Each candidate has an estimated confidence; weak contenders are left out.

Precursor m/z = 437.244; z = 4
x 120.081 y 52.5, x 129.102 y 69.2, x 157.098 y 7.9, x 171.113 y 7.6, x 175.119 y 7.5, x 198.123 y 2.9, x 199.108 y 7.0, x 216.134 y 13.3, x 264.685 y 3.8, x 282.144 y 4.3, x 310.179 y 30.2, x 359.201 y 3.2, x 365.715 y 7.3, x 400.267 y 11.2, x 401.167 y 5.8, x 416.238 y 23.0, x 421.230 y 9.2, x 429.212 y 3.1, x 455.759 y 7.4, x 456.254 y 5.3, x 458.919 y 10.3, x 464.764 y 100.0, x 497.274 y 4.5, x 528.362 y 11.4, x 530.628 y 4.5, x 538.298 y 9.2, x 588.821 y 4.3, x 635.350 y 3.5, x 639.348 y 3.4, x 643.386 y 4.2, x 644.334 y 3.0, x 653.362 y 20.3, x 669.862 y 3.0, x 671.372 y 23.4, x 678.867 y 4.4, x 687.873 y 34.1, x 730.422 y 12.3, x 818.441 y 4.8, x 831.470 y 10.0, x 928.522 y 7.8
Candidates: {"GVSKPTTFPTSDKPKR": "confident"}
Modified residues: none; Elemental formula: C77H128N22O24; Monoisotopic mass: 1744.9472 Da; Bonds covered: 12 of 15; Precursor neutral mass: 1744.947 Da
Assigned peaks:
175.119: y1
400.267: y3
528.362: y4
264.685: y4(2+)
643.386: y5
730.422: y6
365.715: y6(2+)
831.470: y7
416.238: y7(2+)
928.522: y8
464.764: y8(2+)
310.179: y8(3+)
538.298: y9(2+)
359.201: y9(3+)
588.821: y10(2+)
639.348: y11(2+)
687.873: y12(2+)
458.919: y12(3+)
530.628: y14(3+)
157.098: b2
671.372: b7
818.441: b8
455.759: y8-H2O(2+)
456.254: y8-NH3(2+)
678.867: y12-H2O(2+)
653.362: b7-H2O
129.102: a2
216.134: a3
171.113: internal PT-CO
199.108: internal PT
401.167: internal PTSD
120.081: imm. F

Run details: Peptides were fragmented with HCD. Sample: chemically synthesised peptides.